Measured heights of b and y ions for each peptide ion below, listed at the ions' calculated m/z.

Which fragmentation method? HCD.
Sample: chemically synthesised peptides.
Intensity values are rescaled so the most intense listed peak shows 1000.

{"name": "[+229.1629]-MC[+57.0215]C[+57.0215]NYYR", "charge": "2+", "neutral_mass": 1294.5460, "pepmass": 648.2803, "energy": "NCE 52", "ms2": [[175.119, 1000, "y(1)"], [338.182, 170, "y(2)"], [361.211, 830, "b(1)"], [501.246, 60, "y(3)"], [521.241, 540, "b(2)"], [615.289, 40, "y(4)"], [681.272, 170, "b(3)"], [775.319, 20, "y(5)"], [795.315, 170, "b(4)"], [935.350, 20, "y(6)"]]}

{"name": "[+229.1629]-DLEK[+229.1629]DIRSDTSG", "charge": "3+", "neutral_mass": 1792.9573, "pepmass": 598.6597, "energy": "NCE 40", "ms2": [[163.071, 70, "y(2)"], [264.119, 10, "y(3)"], [345.197, 180, "b(1)"], [458.281, 70, "b(2)"], [472.794, 80, "b(4)++"], [530.308, 1000, "b(5)++"], [586.850, 90, "b(6)++"], [587.324, 110, "b(3)"], [604.328, 50, "y(9)++"], [622.279, 30, "y(6)"], [668.849, 30, "y(10)++"], [725.391, 110, "y(11)++"], [735.363, 600, "y(7)"]]}

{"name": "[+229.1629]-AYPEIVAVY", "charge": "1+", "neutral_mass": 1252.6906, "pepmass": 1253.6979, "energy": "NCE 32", "ms2": [[301.207, 420, "b(1)"], [464.271, 1000, "b(2)"], [561.323, 40, "b(3)"], [690.366, 880, "b(4)"], [790.435, 30, "y(7)"], [803.450, 840, "b(5)"], [902.518, 750, "b(6)"], [953.498, 20, "y(8)"], [973.556, 780, "b(7)"], [1072.624, 330, "b(8)"]]}

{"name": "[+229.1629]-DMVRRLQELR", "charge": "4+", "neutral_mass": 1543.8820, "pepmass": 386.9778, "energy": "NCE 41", "ms2": [[175.119, 610, "y(1)"], [288.203, 600, "y(2)"], [296.508, 30, "b(5)+++"], [345.197, 1000, "b(1)"], [357.224, 10, "y(8)+++"], [366.207, 120, "b(4)++"], [376.888, 20, "b(7)+++"], [400.905, 100, "y(9)+++"], [407.748, 40, "y(6)++"], [417.246, 140, "y(3)"], [419.903, 20, "b(8)+++"], [444.258, 30, "b(5)++"], [476.238, 260, "b(2)"], [500.800, 90, "b(6)++"], [545.304, 110, "y(4)"], [575.306, 80, "b(3)"], [658.388, 110, "y(5)"], [731.407, 30, "b(4)"]]}

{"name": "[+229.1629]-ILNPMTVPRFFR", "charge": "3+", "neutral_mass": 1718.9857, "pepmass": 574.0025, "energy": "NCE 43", "ms2": [[175.119, 230, "y(1)"], [322.187, 40, "y(2)"], [343.254, 340, "b(1)"], [361.708, 60, "y(5)++"], [411.243, 20, "y(6)++"], [456.338, 360, "b(2)"], [461.767, 20, "y(7)++"], [469.256, 80, "y(3)"], [527.287, 10, "y(8)++"], [570.381, 1000, "b(3)"], [575.813, 110, "y(9)++"], [626.376, 10, "b(9)++"], [632.835, 60, "y(10)++"], [667.434, 30, "b(4)"], [689.377, 70, "y(11)++"], [722.410, 70, "y(5)"], [798.474, 50, "b(5)"], [821.478, 20, "y(6)"], [899.522, 30, "b(6)"], [922.526, 30, "y(7)"], [1053.566, 20, "y(8)"], [1150.619, 60, "y(9)"], [1264.662, 20, "y(10)"]]}

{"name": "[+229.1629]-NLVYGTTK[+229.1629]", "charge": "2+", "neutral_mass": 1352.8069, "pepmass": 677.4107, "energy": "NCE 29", "ms2": [[344.213, 360, "b(1)"], [376.276, 120, "y(1)"], [457.297, 590, "b(2)"], [477.323, 110, "y(2)"], [556.366, 900, "b(3)"], [578.371, 110, "y(3)"], [635.393, 520, "y(4)"], [719.429, 380, "b(4)"], [776.450, 40, "b(5)"], [798.456, 1000, "y(5)"], [877.498, 60, "b(6)"], [897.524, 520, "y(6)"], [978.546, 70, "b(7)"], [1010.608, 210, "y(7)"]]}

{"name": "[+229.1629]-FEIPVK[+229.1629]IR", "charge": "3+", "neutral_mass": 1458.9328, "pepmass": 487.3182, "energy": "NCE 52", "ms2": [[175.119, 550, "y(1)"], [288.203, 90, "y(2)"], [377.239, 570, "b(1)"], [421.295, 50, "y(5)++"], [506.281, 1000, "b(2)"], [619.365, 200, "b(3)"], [645.461, 20, "y(3)"], [716.418, 30, "b(4)"], [744.529, 10, "y(4)"], [815.486, 20, "b(5)"], [841.582, 110, "y(5)"], [954.666, 10, "y(6)"], [1083.709, 10, "y(7)"]]}

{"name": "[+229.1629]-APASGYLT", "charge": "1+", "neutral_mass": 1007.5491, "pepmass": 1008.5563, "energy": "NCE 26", "ms2": [[233.150, 10, "y(2)"], [301.207, 680, "b(1)"], [398.260, 50, "b(2)"], [469.297, 270, "b(3)"], [540.266, 20, "y(5)"], [556.329, 260, "b(4)"], [613.351, 240, "b(5)"], [708.356, 1000, "y(7)"], [776.414, 790, "b(6)"], [889.498, 950, "b(7)"]]}

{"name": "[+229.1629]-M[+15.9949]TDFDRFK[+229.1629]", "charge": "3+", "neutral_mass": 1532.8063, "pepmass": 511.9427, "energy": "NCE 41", "ms2": [[262.176, 20, "y(2)++"], [340.226, 770, "y(3)++"], [376.276, 620, "y(1)"], [377.206, 40, "b(1)"], [397.740, 50, "y(4)++"], [471.274, 1000, "y(5)++"], [523.344, 720, "y(2)"], [528.787, 920, "y(6)++"], [579.311, 250, "y(7)++"], [593.280, 90, "b(3)"], [740.349, 10, "b(4)"]]}

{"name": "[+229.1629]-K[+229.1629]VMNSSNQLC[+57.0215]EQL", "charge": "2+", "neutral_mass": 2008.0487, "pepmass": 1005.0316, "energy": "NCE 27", "ms2": [[260.160, 180, "y(2)"], [389.203, 60, "y(3)"], [549.234, 230, "y(4)"], [553.326, 20, "b(6)++"], [587.428, 160, "b(1)"], [610.347, 90, "b(7)++"], [662.318, 70, "y(5)"], [674.376, 590, "b(8)++"], [686.497, 130, "b(2)"], [730.918, 580, "b(9)++"], [790.376, 30, "y(6)"], [810.934, 540, "b(10)++"], [817.537, 100, "b(3)"], [875.455, 850, "b(11)++"], [904.419, 20, "y(7)"], [939.484, 1000, "b(12)++"], [1018.612, 80, "b(5)"], [1105.644, 80, "b(6)"], [1219.687, 110, "b(7)"], [1347.745, 180, "b(8)"], [1460.830, 210, "b(9)"], [1620.860, 40, "b(10)"], [1749.903, 30, "b(11)"]]}

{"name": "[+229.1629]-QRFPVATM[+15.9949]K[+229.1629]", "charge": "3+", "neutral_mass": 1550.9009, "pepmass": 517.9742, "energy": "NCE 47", "ms2": [[120.081, 849, "F immonium"], [257.669, 1000, "b(2)++"], [331.203, 182, "b(3)++"], [358.229, 439, "b(1)"], [376.276, 833, "y(1)"], [379.729, 364, "b(4)++"], [429.263, 273, "b(5)++"], [464.782, 167, "b(6)++"], [514.330, 182, "b(2)"], [515.306, 136, "b(7)++"], [523.311, 45, "y(2)"], [624.359, 30, "y(3)"], [661.398, 61, "b(3)"], [695.396, 30, "y(4)"], [857.519, 91, "b(5)"], [928.557, 61, "b(6)"], [1176.640, 136, "b(8)"]]}

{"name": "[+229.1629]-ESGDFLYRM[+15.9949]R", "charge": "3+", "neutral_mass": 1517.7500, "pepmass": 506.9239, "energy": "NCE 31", "ms2": [[175.119, 154, "y(1)"], [359.213, 38, "b(1)"], [451.239, 885, "y(6)++"], [503.266, 38, "b(3)"], [599.309, 77, "b(8)++"], [618.293, 1000, "b(4)"], [672.826, 38, "b(9)++"], [765.362, 231, "b(5)"], [878.446, 77, "b(6)"]]}

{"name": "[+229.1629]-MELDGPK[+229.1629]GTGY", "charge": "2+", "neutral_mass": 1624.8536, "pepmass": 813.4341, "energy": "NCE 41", "ms2": [[182.081, 20, "y(1)"], [239.103, 20, "y(2)"], [361.211, 350, "b(1)"], [490.253, 650, "b(2)"], [603.337, 200, "b(3)"], [615.352, 70, "b(7)++"], [643.863, 50, "b(8)++"], [718.364, 1000, "b(4)"], [722.897, 30, "b(10)++"], [754.430, 50, "y(5)"], [775.386, 220, "b(5)"], [851.482, 170, "y(6)"], [872.439, 40, "b(6)"], [908.504, 520, "y(7)"], [1023.531, 90, "y(8)"], [1136.615, 40, "y(9)"], [1265.657, 30, "y(10)"]]}

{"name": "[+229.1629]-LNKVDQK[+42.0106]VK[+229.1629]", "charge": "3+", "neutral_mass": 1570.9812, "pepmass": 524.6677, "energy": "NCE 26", "ms2": [[293.200, 280, "b(3)++"], [323.228, 130, "y(3)++"], [342.734, 40, "b(4)++"], [376.276, 860, "y(1)"], [387.258, 260, "y(4)++"], [400.247, 170, "b(5)++"], [444.771, 100, "y(5)++"], [464.277, 80, "b(6)++"], [475.344, 1000, "y(2)"], [494.305, 30, "y(6)++"], [549.329, 370, "b(7)++"], [585.392, 200, "b(3)"], [598.864, 80, "b(8)++"], [645.450, 380, "y(3)"], [684.461, 200, "b(4)"], [773.508, 150, "y(4)"], [799.488, 200, "b(5)"], [888.535, 150, "y(5)"], [927.546, 60, "b(6)"], [987.604, 20, "y(6)"]]}